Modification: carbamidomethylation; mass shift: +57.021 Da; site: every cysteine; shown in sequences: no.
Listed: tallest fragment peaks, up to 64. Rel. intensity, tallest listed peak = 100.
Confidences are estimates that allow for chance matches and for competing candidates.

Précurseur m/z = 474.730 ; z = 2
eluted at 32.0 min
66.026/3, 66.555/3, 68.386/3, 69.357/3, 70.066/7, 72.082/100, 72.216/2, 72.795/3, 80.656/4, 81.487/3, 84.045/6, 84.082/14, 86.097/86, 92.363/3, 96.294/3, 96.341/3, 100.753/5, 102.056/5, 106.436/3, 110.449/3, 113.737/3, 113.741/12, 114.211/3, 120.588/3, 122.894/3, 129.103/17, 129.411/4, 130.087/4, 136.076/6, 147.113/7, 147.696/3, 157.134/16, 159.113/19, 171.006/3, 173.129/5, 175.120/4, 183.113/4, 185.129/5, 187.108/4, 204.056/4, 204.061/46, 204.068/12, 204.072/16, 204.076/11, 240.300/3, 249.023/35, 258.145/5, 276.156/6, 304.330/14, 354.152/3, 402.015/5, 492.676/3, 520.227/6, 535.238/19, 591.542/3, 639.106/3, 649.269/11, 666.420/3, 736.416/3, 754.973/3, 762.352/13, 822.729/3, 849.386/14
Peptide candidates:
* VSIEDEEK, firm, 99%
Mods: none
Molecular formula: C39H65N9O18
Calculated mass: 947.4448 Da
Bonds covered: 6 of 7
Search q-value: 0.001
Measured neutral mass: 947.445 Da
What each peak is: 147.113 y1 | 276.156 y2 | 520.227 y4 | 649.269 y5 | 762.352 y6 | 849.386 y7 | 187.108 b2 | 129.103 y1-H2O | 130.087 y1-NH3 | 258.145 y2-H2O | 159.113 a2 | 72.082 V immonium | 84.045 E-H2O immonium | 84.082 K-NH3 immonium | 86.097 L/I immonium | 102.056 E immonium

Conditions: Digest: trypsin. The mass spectrometer used for acquisition was Q Exactive.